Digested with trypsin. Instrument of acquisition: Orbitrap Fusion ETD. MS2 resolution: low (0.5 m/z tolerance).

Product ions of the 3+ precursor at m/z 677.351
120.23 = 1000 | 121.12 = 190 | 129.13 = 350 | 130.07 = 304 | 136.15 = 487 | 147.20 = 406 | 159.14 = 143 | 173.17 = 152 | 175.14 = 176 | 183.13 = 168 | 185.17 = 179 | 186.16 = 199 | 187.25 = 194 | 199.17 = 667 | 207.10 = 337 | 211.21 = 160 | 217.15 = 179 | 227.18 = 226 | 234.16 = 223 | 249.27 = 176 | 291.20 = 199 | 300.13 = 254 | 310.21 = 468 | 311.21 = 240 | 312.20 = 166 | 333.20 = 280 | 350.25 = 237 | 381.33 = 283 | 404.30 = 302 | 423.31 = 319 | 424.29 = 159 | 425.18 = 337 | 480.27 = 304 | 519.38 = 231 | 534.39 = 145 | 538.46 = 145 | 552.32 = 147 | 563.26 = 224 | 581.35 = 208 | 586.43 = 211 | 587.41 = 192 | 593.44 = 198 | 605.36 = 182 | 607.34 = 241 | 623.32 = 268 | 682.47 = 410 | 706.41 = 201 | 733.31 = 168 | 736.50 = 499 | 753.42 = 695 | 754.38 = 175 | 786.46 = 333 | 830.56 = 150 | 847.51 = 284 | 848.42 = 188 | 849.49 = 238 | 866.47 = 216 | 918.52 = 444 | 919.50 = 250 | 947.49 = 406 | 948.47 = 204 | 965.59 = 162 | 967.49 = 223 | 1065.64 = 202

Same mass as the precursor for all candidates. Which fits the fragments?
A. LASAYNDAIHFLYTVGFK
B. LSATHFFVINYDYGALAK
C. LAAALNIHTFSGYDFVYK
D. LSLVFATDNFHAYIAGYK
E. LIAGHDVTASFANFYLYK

LIAGHDVTASFANFYLYK, choice E. Series b and y, matched ions: 3 for A, 3 for B, 5 for C, 4 for D and 15 for E.

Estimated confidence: confident, 99%
Peak labels:
120.23,imm(F)
199.17,a2
136.15,imm(Y)
310.21,y2
918.52,y7
147.20,y1
947.49,b10-H2O
129.13,y1-H2O
423.31,y3
404.30,b8²⁺
847.51,y6
919.50,y7 M+1
607.34,b6
227.18,b2
586.43,y4
948.47,b10-H2O M+1
1065.64,y8
706.41,b7
848.42,y6 M+1
733.31,y5
965.59,b10